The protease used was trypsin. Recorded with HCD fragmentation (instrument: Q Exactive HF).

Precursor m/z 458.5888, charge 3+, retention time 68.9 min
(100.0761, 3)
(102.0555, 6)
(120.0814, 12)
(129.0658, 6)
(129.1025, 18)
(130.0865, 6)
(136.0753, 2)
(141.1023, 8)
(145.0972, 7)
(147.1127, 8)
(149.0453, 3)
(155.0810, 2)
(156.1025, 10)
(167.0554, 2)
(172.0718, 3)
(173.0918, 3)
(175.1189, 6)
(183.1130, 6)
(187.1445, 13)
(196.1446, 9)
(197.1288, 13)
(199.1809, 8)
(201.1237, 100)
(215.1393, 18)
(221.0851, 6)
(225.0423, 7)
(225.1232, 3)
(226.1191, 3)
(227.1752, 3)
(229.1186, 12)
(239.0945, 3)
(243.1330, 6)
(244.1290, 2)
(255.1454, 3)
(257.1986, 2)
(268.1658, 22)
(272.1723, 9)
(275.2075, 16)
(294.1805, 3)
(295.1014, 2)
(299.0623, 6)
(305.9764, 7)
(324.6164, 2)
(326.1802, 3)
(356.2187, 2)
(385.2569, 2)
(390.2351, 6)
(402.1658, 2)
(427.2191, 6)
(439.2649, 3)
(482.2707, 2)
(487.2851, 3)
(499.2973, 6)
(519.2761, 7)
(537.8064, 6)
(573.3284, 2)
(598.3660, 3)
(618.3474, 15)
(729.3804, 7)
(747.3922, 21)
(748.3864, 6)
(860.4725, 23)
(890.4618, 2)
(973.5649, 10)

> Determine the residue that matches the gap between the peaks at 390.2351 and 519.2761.
A gap of 129.0410 fits glutamate (E), residue mass 129.0426.

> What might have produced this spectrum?
DIATLLEVEDKK
Est. probability: 0.99

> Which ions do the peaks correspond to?
147.1127	y(1)
275.2075	y(2)
390.2351	y(3)
519.2761	y(4)
618.3474	y(5)
747.3922	y(6)
860.4725	y(7)
973.5649	y(8)
487.2851	y(8)^2
537.8064	y(9)^2
573.3284	y(10)^2
229.1186	b(2)
129.1025	y(1)-H2O
130.0865	y(1)-NH3
257.1986	y(2)-H2O
729.3804	y(6)-H2O
201.1237	a(2)
145.0972	int AT-CO
155.0810	int AT-H2O
173.0918	int AT
187.1445	int TL-CO
197.1288	int TL-H2O
199.1809	int LL-CO
215.1393	int TL
225.1232	int LE-H2O
227.1752	int LL
243.1330	int LE
244.1290	int DK
356.2187	int LLE
102.0555	imm(E)

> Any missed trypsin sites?
1, C-terminal to K11.

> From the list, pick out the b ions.
b2.

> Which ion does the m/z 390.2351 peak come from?
The peak at m/z 390.2351 is assigned to y(3), which represents the last 3 residues (DKK), charge 1+.